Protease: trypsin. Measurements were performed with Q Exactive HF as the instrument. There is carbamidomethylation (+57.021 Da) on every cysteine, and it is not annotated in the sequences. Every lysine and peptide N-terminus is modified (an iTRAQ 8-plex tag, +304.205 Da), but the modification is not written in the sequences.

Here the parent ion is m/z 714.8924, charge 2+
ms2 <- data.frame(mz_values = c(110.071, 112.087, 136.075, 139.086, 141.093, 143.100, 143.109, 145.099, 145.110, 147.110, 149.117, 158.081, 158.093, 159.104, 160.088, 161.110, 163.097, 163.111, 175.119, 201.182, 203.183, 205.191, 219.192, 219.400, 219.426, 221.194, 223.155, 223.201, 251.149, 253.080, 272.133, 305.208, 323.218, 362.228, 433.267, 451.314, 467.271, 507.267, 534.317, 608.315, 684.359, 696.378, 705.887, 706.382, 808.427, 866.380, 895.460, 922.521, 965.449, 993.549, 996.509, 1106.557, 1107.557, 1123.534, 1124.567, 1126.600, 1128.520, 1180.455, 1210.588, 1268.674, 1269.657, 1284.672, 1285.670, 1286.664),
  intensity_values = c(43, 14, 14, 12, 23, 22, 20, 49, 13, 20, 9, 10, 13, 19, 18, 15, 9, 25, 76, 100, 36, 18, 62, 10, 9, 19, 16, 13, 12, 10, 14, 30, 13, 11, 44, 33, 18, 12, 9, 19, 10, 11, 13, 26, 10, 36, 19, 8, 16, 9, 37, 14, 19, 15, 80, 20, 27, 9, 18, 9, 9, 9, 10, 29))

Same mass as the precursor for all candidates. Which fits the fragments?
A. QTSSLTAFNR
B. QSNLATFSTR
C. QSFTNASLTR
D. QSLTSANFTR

The answer is A, QTSSLTAFNR.

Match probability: 0.99
What each peak is: 112.09 [R-NH3 immonium]; 158.09 [y1-NH3]; 175.12 [y1]; 272.13 [y2-NH3]; 433.27 [b1]; 507.27 [y4]; 534.32 [b2]; 608.32 [y5]; 705.89 [prec-H2O^2+]; 706.38 [prec-NH3^2+]; 808.43 [y7]; 895.46 [y8]; 922.52 [b6]; 993.55 [b7]; 996.51 [y9]